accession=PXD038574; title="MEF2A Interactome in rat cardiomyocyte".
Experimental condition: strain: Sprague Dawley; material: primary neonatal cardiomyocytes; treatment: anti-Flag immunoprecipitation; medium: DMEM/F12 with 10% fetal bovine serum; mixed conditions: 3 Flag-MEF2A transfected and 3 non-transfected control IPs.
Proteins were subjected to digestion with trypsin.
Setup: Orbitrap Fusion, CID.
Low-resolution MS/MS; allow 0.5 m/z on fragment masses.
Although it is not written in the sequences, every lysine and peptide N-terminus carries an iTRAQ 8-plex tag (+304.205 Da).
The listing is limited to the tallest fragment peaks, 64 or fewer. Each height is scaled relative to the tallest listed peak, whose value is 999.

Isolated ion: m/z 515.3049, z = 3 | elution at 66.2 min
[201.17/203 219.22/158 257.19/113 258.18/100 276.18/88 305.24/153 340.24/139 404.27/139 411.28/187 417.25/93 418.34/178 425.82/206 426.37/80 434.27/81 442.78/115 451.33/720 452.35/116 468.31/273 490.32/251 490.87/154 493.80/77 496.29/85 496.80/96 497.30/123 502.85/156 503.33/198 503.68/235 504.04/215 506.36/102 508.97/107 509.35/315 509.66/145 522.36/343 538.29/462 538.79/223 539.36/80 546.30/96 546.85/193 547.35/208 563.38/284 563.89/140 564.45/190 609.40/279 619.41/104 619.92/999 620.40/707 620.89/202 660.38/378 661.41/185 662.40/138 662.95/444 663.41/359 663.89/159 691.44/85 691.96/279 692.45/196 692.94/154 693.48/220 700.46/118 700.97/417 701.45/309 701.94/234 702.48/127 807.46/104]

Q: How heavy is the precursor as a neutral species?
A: 1542.893 Da, the result of (m/z minus 1.00728) times 3.

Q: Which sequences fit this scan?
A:
#1 QAGVFQSAK (99%)

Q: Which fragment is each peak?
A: 451.33 is y_1 | 538.29 is b_8-H2O++ | 660.38 is b_4 | 522.36 is y_2 | 509.35 is parent-H2O+++ | 609.40 is y_3 | 468.31 is b_6++ | 547.35 is b_8++ or y_8-H2O++ | 661.41 is b_4 13C | 404.27 is b_5++ | 452.35 is y_1 13C | 442.78 is y_5++ | 807.46 is b_5